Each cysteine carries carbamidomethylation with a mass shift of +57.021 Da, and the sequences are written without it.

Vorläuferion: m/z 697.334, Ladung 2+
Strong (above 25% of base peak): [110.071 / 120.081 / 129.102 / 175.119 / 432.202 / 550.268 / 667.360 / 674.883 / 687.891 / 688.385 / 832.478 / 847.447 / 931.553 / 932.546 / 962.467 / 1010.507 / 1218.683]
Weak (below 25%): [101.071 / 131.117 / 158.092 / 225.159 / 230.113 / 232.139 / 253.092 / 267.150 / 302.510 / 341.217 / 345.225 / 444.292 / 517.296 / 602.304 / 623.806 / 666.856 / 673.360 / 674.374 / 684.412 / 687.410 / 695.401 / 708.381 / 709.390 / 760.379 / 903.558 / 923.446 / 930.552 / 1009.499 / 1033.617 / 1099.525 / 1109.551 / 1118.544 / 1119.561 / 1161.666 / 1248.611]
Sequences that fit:
#1 FFHDCKDVLGR (confident, 99%)
Calculated mass: 1392.6609 Da
Share of listed intensity explained: 39%
Bonds covered: 9 of 10
Order taken from the database: K6-D7
Interpreted peaks: {"y9(2+)": 550.27, "y8": 962.47, "imm H": 110.07, "y1": 175.12, "y7": 847.45, "b3": 432.20, "imm F": 120.08, "y10(2+)": 623.81, "y4": 444.29, "a2": 267.15, "y2": 232.14, "y1-NH3": 158.09, "y9": 1099.53, "y6": 687.41, "y3": 345.23}

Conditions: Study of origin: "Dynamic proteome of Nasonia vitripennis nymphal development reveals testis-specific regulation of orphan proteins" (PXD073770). The sample under study is from Nasonia vitripennis. The digesting enzyme was trypsin. MS instrument: Q Exactive HF.